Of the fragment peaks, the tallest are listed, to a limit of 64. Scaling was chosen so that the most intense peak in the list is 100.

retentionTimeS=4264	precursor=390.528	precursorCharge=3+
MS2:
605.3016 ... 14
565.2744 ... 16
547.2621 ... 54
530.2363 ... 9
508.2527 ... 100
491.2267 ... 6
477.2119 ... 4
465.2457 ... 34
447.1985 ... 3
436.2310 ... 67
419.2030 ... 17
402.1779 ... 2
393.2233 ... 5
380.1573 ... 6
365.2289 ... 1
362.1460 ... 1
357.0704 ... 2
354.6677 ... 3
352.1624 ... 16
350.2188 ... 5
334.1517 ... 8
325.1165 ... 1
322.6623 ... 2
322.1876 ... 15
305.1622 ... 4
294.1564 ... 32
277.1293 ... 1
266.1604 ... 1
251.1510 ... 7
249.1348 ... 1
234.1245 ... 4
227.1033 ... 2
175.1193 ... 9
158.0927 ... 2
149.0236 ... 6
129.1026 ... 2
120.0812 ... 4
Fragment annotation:
| m/z | ion |
|---|---|
| 175.1193 | y1 +R |
| 322.1876 | y2 +F |
| 436.2310 | y3 +N |
| 565.2744 | y4 +E |
| 294.1564 | b2 +(+43.01)-LH |
| 393.2233 | b3 +V |
| 508.2527 | b4 +D |
| 605.3016 | b5 +P |
| 158.0927 | y1-NH3 |
| 305.1622 | y2-NH3 |
| 419.2030 | y3-NH3 |
| 547.2621 | y4-H2O |
| 322.6623 | y5-H2O++ |
| 129.1026 | a1 |
| 266.1604 | a2 |
| 365.2289 | a3 |
| 227.1033 | internal PE |
| 352.1624 | internal HVD |
| 120.0812 | F immonium |
Best match: (+43.01)-LHVDPENFR
Estimated probability: 0.85
Could also be: anything else, 0.15
Mods: carbamylation on the N-terminus; Formula: C51H76N16O16; Theoretical neutral mass: 1168.5625 Da; Matched intensity: 78%; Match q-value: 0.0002; Observed mass: 1168.562 Da; Order not shown by the fragments: L1-H2

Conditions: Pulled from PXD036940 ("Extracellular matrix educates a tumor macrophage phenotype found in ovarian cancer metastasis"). Origin (species): Homo sapiens. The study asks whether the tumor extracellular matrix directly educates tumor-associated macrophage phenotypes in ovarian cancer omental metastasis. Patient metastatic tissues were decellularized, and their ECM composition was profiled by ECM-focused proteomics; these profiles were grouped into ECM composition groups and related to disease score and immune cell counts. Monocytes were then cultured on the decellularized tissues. Conditions of this sample: clinical group: ovarian cancer metastasis; extract: ECM enrichment, urea solubilization, trypsin digest. Digestion enzyme: trypsin. Run on Q Exactive.